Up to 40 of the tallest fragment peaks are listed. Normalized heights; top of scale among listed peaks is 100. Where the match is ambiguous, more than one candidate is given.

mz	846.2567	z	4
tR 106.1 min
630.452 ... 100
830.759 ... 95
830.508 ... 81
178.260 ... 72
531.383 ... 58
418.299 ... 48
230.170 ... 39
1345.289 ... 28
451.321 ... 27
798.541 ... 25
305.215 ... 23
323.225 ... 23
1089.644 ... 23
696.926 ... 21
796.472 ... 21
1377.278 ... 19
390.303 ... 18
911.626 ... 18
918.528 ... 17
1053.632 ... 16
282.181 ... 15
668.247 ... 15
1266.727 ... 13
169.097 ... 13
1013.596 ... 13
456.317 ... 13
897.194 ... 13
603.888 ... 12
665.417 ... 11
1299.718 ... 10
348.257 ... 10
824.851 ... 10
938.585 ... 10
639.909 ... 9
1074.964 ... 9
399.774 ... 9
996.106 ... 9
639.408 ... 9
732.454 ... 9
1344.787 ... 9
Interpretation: [TMTpro]-ILVPALMVTAEK[TMTpro]DIVLRPEM[Oxidation]SK[TMTpro]
Assignment confidence: 0.65
Runners-up: [TMTpro]-ILVPALM[Oxidation]VTAEK[TMTpro]DIVLRPEMSK[TMTpro] 0.25
Source protein: Bifunctional epoxide hydrolase 2 (Ephx2, P34914)
Taxon: Mus musculus
Precursor neutral mass: 3380.998 Da
Identified fragments (top candidate):
- 630.452: b3
- 531.383: b2
- 418.299: b1
- 451.321: y1
- 798.541: b5
- 305.215: cleaved tag
- 390.303: a1
- 911.626: b6
- 282.181: internal PAL

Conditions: Organism: Mus musculus. Sample details: material: heart. Digestion: trypsin. The instrument in this experiment was Orbitrap Fusion Lumos; ions were fragmented by HCD.